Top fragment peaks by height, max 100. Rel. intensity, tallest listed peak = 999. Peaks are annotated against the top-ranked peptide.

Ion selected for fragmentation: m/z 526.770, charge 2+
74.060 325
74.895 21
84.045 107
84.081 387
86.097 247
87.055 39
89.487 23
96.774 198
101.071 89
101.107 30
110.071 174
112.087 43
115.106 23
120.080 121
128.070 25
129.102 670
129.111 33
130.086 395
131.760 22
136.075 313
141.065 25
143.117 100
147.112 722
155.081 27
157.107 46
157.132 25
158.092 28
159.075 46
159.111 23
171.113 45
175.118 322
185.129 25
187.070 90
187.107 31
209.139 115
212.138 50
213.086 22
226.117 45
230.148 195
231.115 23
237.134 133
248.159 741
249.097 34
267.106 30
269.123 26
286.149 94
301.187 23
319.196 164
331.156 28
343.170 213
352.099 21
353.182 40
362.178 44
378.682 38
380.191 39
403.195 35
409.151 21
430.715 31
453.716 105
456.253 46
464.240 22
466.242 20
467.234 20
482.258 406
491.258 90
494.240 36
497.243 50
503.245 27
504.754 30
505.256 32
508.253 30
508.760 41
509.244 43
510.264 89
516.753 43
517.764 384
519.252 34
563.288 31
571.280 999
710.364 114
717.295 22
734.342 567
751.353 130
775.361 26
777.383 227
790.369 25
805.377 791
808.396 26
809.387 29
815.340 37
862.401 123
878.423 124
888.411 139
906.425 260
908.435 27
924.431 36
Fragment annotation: 74.060: Imm-T; 84.081: Imm-K-NH3; 86.097: Imm-L/I; 101.107: Imm-K; 112.087: Imm-R-NH3; 129.102: y1-H2O; 129.111: a1; 130.086: y1-NH3; 136.075: Imm-Y; 147.112: y1; 159.075: int AD-CO; 187.070: int AD; 230.148: y2-H2O; 248.159: y2; 301.187: y3-H2O; 319.196: y3; 343.170: b3; 403.195: b7^2; 453.716: b8^2; 456.253: b4; 482.258: y4; 517.764: p-H2O^2; 571.280: b5; 710.364: y6; 734.342: b6; 777.383: a7; 805.377: b7; 878.423: y8-H2O; 888.411: b8-H2O; 906.425: b8
Leading candidate: RADIDYATK
Conf.: 0.99
Monoisotopic mass: 1051.5298 Da
Share of listed intensity explained: 72%
Bonds covered: 6 of 8
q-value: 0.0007
Specificity: one end was not made by the enzyme

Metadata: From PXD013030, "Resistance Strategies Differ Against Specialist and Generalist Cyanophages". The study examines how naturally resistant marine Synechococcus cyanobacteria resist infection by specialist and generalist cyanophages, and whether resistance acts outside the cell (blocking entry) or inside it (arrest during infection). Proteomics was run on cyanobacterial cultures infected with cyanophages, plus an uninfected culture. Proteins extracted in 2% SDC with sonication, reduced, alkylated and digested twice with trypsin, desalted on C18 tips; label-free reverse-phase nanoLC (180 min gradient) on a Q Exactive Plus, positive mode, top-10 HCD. Digestion protease: trypsin. MS2 fragmentation method: HCD.